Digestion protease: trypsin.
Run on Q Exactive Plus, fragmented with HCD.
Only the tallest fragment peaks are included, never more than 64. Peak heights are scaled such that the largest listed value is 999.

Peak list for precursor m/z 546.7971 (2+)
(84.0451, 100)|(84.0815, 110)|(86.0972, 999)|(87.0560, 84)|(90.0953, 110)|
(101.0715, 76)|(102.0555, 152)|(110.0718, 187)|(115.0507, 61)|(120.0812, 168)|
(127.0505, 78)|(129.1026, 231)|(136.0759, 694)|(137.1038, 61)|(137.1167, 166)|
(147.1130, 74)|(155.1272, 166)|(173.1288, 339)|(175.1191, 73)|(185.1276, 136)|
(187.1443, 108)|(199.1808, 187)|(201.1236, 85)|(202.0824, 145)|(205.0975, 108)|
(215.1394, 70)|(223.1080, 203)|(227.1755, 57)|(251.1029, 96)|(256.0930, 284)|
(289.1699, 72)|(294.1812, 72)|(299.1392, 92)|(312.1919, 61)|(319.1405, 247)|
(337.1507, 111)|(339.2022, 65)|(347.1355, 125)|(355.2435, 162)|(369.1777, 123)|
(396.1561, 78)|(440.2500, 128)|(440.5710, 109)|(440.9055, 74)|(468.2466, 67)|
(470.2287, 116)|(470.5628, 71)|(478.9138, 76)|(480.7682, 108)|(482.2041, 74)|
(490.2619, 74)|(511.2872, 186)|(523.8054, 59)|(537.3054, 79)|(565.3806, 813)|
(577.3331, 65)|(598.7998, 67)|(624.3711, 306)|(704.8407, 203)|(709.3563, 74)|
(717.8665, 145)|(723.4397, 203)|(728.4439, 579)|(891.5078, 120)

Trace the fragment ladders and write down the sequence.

The neutral mass of the precursor (m/z 546.7971, 2+) is 1091.580 Da.

Reading from the C-terminal end, the y series starts at water plus a proton (19.018):
y1 155.1272: +136.1094 = K(+8.01)
y3 355.2435: +200.1163 = a gap, perhaps L/I + S, or T + V
y5 565.3806: +210.1371 = a gap, perhaps L/I + P
y6 728.4439: +163.0633 = Y
y7 891.5078: +163.0639 = Y
MH+ - last y ion: 201.08 = a gap, perhaps N + S

b ladder from the N-terminus, baseline proton = 1.007:
b 115.0507: +114.0434 = maybe N, or G + G
b 202.0824: +87.0317 = S

What the steps support is <114.0434>SYY<210.1371><200.1163>K(+8.01); they leave the rest open.

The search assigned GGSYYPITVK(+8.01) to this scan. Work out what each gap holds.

114.0434 = GG (calculated 114.043)
210.1371 = PI (calculated 210.137)
200.1163 = TV (calculated 200.116)
Calculated mass 1091.574 Da; observed 1091.580 Da.

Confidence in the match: 0.99
What each peak is: 86.0972 immonium L/I | 87.0560 a2 | 115.0507 b2 | 136.0759 immonium Y | 137.1167 y1-18 | 155.1272 y1 | 202.0824 b3 | 294.1812 int(PIT-18) | 312.1919 int(PIT) | 347.1355 b4-18 | 355.2435 y3 | 480.7682 y8-18(2+) | 565.3806 y5 | 728.4439 y6 | 891.5078 y7